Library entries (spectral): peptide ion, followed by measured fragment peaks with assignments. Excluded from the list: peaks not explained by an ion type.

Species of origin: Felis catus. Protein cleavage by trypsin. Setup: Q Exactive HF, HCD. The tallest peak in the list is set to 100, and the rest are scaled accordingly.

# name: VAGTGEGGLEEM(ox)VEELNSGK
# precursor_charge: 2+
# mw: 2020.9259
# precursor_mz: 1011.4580
143.118	36 <a2>
147.113	28 <y1>
159.077	31 <internal GT>
171.113	49 <b2>
187.072	31 <internal GE>
201.124	19 <internal VE-CO>
204.135	41 <y2>
228.135	46 <b3>
229.118	24 <internal VE>
244.093	19 <internal GEG>
291.167	77 <y3>
311.172	19 <b4-H2O>
345.141	18 <internal GTGE>
368.194	17 <b5-H2O>
388.184	26 <y4-NH3>
405.210	100 <y4>
497.235	20 <b6-H2O>
518.295	70 <y5>
554.257	24 <b7-H2O>
611.281	17 <b8-H2O>
647.338	59 <y6>
776.379	67 <y7>
875.448	36 <y8>
958.484	25 <y9-CH4SO>
1022.486	23 <y9>
1087.532	32 <y10-CH4SO>
1151.524	33 <y10>
1216.570	38 <y11-CH4SO>
1280.570	38 <y11>
1386.673	16 <y13-CH4SO>
1443.693	41 <y14-CH4SO>
1507.697	31 <y14>
Confidence: very high, 99%

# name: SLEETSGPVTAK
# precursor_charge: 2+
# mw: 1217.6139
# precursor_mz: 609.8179
86.097	24 <Imm-L/I>
102.056	9 <Imm-E>
129.102	14 <y1-H2O>
130.086	3 <y1-NH3>
147.113	13 <y1>
173.129	100 <a2>
201.123	33 <b2>
218.150	8 <y2>
231.098	2 <internal ET>
241.082	7 <internal EE-H2O>
243.134	3 <internal LE>
259.092	7 <internal EE>
319.198	18 <y3>
330.165	3 <b3>
515.319	7 <y5>
572.343	11 <y6>
659.370	13 <y7>
760.420	12 <y8>
871.443	2 <y9-H2O>
889.461	10 <y9>
1018.502	8 <y10>
Confidence: very high, 99%